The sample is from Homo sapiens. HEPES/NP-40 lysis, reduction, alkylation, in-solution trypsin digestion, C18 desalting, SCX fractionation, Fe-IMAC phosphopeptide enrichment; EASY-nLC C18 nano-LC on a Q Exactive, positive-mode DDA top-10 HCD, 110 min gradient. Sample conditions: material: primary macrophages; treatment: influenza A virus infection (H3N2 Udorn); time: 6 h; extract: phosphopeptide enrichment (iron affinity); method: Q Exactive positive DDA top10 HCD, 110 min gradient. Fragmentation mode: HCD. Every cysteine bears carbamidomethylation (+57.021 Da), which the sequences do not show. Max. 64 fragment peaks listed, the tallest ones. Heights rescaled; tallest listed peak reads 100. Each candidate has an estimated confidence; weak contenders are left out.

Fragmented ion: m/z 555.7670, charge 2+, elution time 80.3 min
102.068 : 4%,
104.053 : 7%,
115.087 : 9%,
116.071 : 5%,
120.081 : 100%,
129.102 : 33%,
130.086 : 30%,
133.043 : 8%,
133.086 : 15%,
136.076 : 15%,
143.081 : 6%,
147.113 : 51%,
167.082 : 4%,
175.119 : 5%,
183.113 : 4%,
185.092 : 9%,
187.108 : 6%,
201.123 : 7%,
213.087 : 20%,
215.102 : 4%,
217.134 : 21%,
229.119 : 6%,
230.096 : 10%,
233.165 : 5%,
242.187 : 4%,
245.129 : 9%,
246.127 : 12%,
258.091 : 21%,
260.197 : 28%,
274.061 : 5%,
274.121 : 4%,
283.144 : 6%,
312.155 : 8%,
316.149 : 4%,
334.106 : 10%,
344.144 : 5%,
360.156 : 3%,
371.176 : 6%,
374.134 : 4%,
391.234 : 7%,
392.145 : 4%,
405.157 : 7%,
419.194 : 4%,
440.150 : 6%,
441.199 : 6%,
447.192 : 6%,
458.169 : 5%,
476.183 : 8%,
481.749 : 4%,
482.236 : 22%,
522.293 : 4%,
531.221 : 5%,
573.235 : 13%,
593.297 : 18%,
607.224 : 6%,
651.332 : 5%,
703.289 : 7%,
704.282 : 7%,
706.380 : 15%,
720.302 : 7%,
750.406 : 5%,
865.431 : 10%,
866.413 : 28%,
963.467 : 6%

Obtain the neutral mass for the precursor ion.
With 1.00728 as the proton mass, (m/z − 1.00728) × 2 = 1109.519 Da.

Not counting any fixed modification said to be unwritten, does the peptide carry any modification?
No modification to report.

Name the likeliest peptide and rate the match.
FPCISDMIK (99%)

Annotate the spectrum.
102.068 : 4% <n/a>,
104.053 : 7% <immonium M>,
115.087 : 9% <n/a>,
116.071 : 5% <n/a>,
120.081 : 100% <immonium F>,
129.102 : 33% <y1-H2O>,
130.086 : 30% <y1-NH3>,
133.043 : 8% <immonium C(cam)>,
133.086 : 15% <n/a>,
136.076 : 15% <n/a>,
143.081 : 6% <n/a>,
147.113 : 51% <y1>,
167.082 : 4% <n/a>,
175.119 : 5% <n/a>,
183.113 : 4% <int IS-H2O>,
185.092 : 9% <n/a>,
187.108 : 6% <n/a>,
201.123 : 7% <int IS>,
213.087 : 20% <n/a>,
215.102 : 4% <n/a>,
217.134 : 21% <a2>,
229.119 : 6% <n/a>,
230.096 : 10% <int PC-CO>,
233.165 : 5% <n/a>,
242.187 : 4% <y2-H2O>,
245.129 : 9% <b2>,
246.127 : 12% <int CI-CO>,
258.091 : 21% <int PC>,
260.197 : 28% <y2>,
274.061 : 5% <n/a>,
274.121 : 4% <int CI>,
283.144 : 6% <n/a>,
312.155 : 8% <n/a>,
316.149 : 4% <int ISD>,
334.106 : 10% <int SDM>,
344.144 : 5% <n/a>,
360.156 : 3% <int DMI>,
371.176 : 6% <int PCI>,
374.134 : 4% <n/a>,
391.234 : 7% <y3>,
392.145 : 4% <n/a>,
405.157 : 7% <b3>,
419.194 : 4% <n/a>,
440.150 : 6% <n/a>,
441.199 : 6% <n/a>,
447.192 : 6% <int ISDM>,
458.169 : 5% <n/a>,
476.183 : 8% <int CISD>,
481.749 : 4% <n/a>,
482.236 : 22% <y8++>,
522.293 : 4% <n/a>,
531.221 : 5% <n/a>,
573.235 : 13% <int PCISD>,
593.297 : 18% <y5>,
607.224 : 6% <n/a>,
651.332 : 5% <n/a>,
703.289 : 7% <n/a>,
704.282 : 7% <n/a>,
706.380 : 15% <y6>,
720.302 : 7% <b6>,
750.406 : 5% <n/a>,
865.431 : 10% <n/a>,
866.413 : 28% <y7>,
963.467 : 6% <y8>

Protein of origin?
Tyrosine-protein kinase Lyn (LYN, P07948), residues 201 to 209.

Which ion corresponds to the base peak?
m/z 120.081 is immonium F: the immonium ion of phenylalanine.